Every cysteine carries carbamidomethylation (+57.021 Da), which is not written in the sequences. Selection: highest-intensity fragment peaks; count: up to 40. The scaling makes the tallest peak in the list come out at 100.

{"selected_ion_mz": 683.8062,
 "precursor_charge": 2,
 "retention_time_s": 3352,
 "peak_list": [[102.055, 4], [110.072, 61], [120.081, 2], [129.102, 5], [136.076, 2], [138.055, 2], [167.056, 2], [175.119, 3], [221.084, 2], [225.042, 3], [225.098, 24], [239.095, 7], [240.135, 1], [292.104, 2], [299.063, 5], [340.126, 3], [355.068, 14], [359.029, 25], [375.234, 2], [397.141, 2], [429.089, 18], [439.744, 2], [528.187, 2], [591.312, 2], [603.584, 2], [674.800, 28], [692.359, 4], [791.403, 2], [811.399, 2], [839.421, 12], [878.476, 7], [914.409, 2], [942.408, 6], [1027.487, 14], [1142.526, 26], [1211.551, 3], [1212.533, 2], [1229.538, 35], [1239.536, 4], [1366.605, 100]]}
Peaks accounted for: 175.119 = y(1) +R | 375.234 = y(3) +LS | 591.312 = y(5) +SE | 692.359 = y(6) +T | 839.421 = y(7) +F | 1027.487 = y(9) +GM | 1142.526 = y(10) +D | 1229.538 = y(11) +S | 225.098 = b(2) +HS | 340.126 = b(3) +D | 528.187 = b(5) +GM | 1212.533 = y(11)-NH3 | 674.800 = precursor-H2O++ | 1366.605 = precursor | 102.055 = imm. E | 110.072 = imm. H | 120.081 = imm. F
Hits:
1. HSDGMFTSELSR	confident, 99%
Chemical formula: C56H87N17O21S
Bonds covered: 8 of 11
Protein: Secretin (Sct, Q08535)
Organism: Mus musculus
Neutral mass: 1365.598 Da
Stretches of unproven order: G4-M5, S8-E9, L10-S11

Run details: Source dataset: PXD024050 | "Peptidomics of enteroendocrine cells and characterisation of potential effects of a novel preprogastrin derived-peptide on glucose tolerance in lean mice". In terms of species, the sample is from Mus musculus. Digestion: none; peptides measured without protease treatment. The instrument was Q Exactive.